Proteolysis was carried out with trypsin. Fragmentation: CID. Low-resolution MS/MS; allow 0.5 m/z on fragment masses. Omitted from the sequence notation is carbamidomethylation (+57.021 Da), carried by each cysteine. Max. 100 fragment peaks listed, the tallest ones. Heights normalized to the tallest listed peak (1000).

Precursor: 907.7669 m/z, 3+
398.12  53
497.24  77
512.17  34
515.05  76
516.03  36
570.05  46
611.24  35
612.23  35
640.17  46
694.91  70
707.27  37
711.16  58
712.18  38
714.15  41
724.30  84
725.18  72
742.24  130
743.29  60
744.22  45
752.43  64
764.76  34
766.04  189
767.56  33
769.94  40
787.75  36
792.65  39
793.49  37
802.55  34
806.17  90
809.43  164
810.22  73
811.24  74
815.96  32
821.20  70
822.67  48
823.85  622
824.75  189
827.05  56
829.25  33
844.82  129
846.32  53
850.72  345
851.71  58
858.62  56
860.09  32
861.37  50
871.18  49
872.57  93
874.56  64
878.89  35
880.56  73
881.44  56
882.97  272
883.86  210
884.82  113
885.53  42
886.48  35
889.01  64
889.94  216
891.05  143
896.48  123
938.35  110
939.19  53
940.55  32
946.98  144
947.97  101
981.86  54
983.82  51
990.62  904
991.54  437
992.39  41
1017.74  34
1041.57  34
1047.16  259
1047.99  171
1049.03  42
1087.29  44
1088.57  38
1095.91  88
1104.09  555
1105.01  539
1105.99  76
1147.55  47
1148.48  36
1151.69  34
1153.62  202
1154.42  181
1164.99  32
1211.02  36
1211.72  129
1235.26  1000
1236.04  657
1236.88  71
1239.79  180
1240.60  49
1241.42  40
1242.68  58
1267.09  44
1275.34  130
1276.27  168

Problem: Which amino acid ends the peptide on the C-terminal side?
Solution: Arginine [R].

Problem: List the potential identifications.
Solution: ATAGDVNLSQFNDGQYESALQLHSR, secure

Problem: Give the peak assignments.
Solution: y14++ = 809.43, y15++ = 882.97, y16++ = 946.98, y17++ = 990.62, y18++ = 1047.16, y19++ = 1104.09, y22++ = 1239.79, y23++ = 1275.34, y23+++ = 850.72, b8+ = 742.24, b8-H2O+ = 724.30, b8+ M+1 = 743.29

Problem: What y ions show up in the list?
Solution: y14, y15, y16, y17, y18, y19, y22 and y23.

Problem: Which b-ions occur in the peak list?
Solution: b8.